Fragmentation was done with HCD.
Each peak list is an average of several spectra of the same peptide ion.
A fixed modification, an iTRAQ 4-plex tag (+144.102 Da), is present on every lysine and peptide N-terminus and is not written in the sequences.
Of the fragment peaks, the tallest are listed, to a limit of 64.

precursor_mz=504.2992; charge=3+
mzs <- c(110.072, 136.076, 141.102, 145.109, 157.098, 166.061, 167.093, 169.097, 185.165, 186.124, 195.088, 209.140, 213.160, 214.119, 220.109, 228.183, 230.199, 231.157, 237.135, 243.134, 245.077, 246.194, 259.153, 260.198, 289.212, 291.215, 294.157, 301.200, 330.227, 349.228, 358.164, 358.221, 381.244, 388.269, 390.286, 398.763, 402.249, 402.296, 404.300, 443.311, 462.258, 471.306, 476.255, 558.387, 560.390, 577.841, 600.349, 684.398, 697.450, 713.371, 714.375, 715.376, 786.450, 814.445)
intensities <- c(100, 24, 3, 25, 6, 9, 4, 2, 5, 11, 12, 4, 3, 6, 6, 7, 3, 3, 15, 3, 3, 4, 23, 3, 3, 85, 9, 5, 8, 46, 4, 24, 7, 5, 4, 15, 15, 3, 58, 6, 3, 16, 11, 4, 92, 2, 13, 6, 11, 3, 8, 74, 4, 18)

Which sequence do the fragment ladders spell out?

In neutral form, the 3+ precursor at m/z 504.2992 has a mass of 1509.876 Da.

Here is the y series, read from the C-terminus and starting from water plus a proton (19.018):
y1 291.215: +272.197 = K(+144.10)
y2 404.300: +113.085 = L/I
y? 560.390: +156.090 = possibly R, or G + V (order not shown)
y? 697.450: +137.060 = H
Last y -> MH+ (whole peptide): 813.43 = a gap, left open

b-ion ladder, read starting at the N-terminus, from a single proton (1.007):
b1 259.153: +258.146 = N with the terminal +144.10
b2 358.221: +99.068 = V
b3 471.306: +113.085 = L/I
b4 600.349: +129.043 = E
b5 715.376: +115.027 = D
b6 814.445: +99.069 = V

Partial sequence: NVLEDVH[156.090]LK. L is written for L/I.

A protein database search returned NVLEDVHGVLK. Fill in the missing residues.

Gap 156.090 -> GV (156.090)
The peptide's calculated mass is 1509.876 Da.

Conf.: confident, 99%
Peak annotations: 110.07 is immonium H; 145.11 is cleaved tag; 157.10 is int(GV); 167.09 is int(HG-CO); 185.17 is int(VL-CO); 195.09 is int(HG); 209.14 is int(VH-CO); 213.16 is int(VL); 231.16 is a1; 237.14 is int(VH); 243.13 is int(LE); 245.08 is int(ED); 259.15 is b1; 291.22 is y1; 294.16 is int(VHG); 330.23 is a2; 349.23 is y5^2+; 358.16 is int(LED); 358.22 is b2; 398.76 is y6^2+; 404.30 is y2; 443.31 is a3; 471.31 is b3; 476.26 is b7^2+; 560.39 is y4; 600.35 is b4; 697.45 is y5; 715.38 is b5; 786.45 is a6; 814.45 is b6